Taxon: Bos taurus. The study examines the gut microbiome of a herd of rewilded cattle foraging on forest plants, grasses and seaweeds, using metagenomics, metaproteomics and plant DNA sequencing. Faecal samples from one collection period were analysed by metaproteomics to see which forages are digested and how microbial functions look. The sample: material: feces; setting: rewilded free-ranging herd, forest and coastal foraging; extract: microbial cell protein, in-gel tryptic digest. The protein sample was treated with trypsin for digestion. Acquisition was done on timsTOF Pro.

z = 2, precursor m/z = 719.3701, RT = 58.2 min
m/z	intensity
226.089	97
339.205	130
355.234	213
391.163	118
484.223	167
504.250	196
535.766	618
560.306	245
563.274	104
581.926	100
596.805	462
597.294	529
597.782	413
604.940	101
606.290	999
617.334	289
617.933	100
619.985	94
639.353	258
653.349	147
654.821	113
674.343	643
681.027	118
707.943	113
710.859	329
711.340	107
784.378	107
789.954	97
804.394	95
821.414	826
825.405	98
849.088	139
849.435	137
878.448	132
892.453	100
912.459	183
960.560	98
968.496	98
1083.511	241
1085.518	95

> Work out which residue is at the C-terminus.
N, asparagine.

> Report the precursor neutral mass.
First m/z − 1.00728, then × 2: 1436.726 Da.

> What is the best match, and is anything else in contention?
LLQDFFNGKELN
How sure: 99%
Other contenders: n/a

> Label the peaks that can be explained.
y5 = 560.306, y6 = 674.343, y7 = 821.414, y8 = 968.496, y9 = 1083.511, y10(2+) = 606.290, b3 = 355.234, b5 = 617.334, b7 = 878.448, b10(2+) = 596.805, b11(2+) = 653.349, y7-NH3 = 804.394, y10-H2O(2+) = 597.294, y10-NH3(2+) = 597.782, precursor-NH3(2+) = 710.859, int(QDF) = 391.163, int(LQDF) = 504.250

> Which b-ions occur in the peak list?
b3, b5, b7, b10 and b11.

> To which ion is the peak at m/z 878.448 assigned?
The peak at m/z 878.448 is b7: the first 7 residues (LLQDFFN), charge 1+.